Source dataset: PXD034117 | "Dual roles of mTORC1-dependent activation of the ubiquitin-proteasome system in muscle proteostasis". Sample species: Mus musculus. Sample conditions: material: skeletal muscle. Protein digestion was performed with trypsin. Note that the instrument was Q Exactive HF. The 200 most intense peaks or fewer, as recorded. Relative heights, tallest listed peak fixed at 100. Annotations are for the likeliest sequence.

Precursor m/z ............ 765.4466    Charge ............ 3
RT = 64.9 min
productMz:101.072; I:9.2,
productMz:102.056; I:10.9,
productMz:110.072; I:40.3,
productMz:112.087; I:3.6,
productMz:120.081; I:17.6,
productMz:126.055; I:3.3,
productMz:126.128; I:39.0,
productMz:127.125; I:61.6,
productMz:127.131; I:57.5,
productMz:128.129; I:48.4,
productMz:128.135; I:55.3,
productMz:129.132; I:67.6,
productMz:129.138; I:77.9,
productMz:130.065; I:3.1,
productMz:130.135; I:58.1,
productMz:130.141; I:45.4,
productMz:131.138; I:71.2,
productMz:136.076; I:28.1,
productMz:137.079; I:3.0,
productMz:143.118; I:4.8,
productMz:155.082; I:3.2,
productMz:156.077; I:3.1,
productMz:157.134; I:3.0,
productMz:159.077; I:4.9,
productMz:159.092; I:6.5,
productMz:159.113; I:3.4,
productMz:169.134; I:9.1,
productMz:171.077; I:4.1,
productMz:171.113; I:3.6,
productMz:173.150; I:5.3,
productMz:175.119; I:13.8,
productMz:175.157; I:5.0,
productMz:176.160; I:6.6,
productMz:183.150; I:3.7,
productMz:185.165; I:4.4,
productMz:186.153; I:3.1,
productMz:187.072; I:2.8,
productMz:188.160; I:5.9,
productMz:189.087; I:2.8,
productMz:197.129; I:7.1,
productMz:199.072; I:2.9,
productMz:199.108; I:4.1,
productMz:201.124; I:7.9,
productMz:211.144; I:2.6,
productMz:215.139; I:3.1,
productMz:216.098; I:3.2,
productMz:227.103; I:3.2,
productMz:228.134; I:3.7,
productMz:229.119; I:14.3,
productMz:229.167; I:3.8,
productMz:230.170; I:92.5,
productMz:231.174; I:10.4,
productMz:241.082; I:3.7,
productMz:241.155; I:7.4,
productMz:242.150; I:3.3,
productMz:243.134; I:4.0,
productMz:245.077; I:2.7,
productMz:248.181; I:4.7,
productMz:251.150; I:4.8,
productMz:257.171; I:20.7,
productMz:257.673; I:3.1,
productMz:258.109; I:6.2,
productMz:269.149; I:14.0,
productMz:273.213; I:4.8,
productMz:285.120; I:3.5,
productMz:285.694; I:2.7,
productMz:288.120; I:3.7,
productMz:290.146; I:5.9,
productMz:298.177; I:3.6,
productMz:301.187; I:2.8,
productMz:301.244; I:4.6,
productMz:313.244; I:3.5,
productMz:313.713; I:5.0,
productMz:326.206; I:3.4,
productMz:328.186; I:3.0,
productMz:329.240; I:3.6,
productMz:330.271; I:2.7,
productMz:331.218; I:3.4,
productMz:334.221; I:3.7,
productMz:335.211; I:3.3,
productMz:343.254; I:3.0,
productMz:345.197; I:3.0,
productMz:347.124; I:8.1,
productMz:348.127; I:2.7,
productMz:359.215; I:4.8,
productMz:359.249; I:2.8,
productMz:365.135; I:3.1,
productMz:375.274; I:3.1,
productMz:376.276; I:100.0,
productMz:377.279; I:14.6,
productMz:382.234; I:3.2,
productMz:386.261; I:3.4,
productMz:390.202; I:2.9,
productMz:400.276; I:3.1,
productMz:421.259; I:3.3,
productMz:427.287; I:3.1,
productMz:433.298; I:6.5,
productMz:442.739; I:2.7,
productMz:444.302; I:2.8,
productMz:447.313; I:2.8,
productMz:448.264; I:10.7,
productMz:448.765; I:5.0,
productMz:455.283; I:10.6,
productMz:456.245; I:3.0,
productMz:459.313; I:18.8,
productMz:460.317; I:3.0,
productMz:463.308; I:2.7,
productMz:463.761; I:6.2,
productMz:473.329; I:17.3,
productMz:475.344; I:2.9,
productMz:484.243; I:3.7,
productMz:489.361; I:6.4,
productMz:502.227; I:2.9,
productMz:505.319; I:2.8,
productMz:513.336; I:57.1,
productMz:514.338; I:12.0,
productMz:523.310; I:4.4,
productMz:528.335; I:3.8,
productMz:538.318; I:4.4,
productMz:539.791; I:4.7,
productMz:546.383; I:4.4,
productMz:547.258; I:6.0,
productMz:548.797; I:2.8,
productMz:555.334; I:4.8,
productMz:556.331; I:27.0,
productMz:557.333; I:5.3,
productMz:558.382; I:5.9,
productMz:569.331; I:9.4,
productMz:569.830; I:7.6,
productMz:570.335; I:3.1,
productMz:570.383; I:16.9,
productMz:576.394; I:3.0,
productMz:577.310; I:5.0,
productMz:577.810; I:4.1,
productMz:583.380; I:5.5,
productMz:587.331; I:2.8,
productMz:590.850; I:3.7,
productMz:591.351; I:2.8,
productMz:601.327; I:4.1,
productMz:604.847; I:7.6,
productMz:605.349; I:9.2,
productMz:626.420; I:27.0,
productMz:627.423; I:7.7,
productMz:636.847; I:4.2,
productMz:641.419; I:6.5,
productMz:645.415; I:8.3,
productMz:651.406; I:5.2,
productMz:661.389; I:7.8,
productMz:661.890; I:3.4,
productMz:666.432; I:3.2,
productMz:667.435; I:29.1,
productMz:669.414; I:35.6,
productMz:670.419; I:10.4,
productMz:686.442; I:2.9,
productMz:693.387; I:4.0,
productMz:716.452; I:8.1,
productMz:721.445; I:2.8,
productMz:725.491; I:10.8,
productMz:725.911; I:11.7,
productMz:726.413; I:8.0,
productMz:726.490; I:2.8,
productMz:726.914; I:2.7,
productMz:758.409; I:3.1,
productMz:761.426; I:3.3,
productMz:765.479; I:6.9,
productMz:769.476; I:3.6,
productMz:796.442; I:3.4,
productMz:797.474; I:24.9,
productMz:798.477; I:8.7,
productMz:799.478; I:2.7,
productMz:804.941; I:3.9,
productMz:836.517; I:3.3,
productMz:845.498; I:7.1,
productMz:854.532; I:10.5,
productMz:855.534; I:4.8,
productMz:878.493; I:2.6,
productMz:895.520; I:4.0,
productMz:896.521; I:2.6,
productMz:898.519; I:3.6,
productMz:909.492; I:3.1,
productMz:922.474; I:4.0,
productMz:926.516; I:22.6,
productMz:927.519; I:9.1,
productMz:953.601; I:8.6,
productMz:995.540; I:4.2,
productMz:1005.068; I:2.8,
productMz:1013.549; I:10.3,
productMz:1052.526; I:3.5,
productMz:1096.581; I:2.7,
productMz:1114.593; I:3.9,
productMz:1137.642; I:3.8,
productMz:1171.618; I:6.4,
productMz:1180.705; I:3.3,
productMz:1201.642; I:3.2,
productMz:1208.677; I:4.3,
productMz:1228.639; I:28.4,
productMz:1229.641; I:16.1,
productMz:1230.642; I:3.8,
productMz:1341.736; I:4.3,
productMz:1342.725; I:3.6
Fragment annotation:
- y_1, 376.28
- y_2, 513.34
- y_2 2+, 257.17
- y_3, 626.42
- y_3 2+, 313.71
- y_4, 725.49
- y_5, 854.53
- y_6, 953.60
- b_2, 455.28
- b_3, 556.33
- b_4, 669.41
- b_5, 797.47
- b_6, 926.52
- b_7, 1013.55
- b_8, 1114.59
- b_9, 1171.62
- b_10, 1228.64
- b_11, 1341.74
- y_1-NH3, 359.25
- y_5-H2O, 836.52
- y_13-NH3 2+, 804.94
- b_3-H2O, 538.32
- b_4-H2O, 651.41
- b_6-NH3, 909.49
- b_7-H2O, 995.54
- b_8-H2O, 1096.58
- a_2, 427.29
- a_3, 528.34
- a_4, 641.42
- a_5, 769.48
- a_6, 898.52
- internal GI-CO, 143.12
- internal TG, 159.08
- internal ST-H2O, 171.08
- internal GI, 171.11
- internal ST, 189.09
- internal TI-H2O, 197.13
- internal VE-CO, 201.12
- internal TI, 215.14
- internal TGG, 216.10
- internal GGI, 228.13
- internal VE, 229.12
- internal IQ, 242.15
- internal LH, 251.15
- internal QE, 258.11
- internal VEV, 328.19
- immonium Q, 101.07
- immonium E, 102.06
- immonium H, 110.07
- intact tag, 230.17
- reporter, 126.13
- reporter, 127.13
- reporter, 127.13
- reporter, 128.13
- reporter, 128.14
- reporter, 129.13
- reporter, 129.14
- reporter, 130.14
- reporter, 130.14
- reporter, 131.14
- intact tag isotope, 231.17
- y_2 2+ isotope, 257.67
- y_1 isotope, 377.28
- y_2 isotope, 514.34
- b_3 isotope, 557.33
- y_3 isotope, 627.42
- b_4 isotope, 670.42
- y_4 isotope, 726.49
- b_5 isotope, 798.48
- b_5 2nd isotope, 799.48
- y_5 isotope, 855.53
- b_6 isotope, 927.52
- b_10 isotope, 1229.64
- b_10 2nd isotope, 1230.64
Ranking:
  [+229.1629]-PQTIQESTGGIVEVLHK[+229.1629] [99%]
Modifications: a TMT 6/10/11-plex tag on the N-terminus and a TMT 6/10/11-plex tag on K17 | From protein: Peroxisomal multifunctional enzyme type 2 (Hsd17b4, P51660) | Location: 285-301 | Neutral mass: 2293.318 Da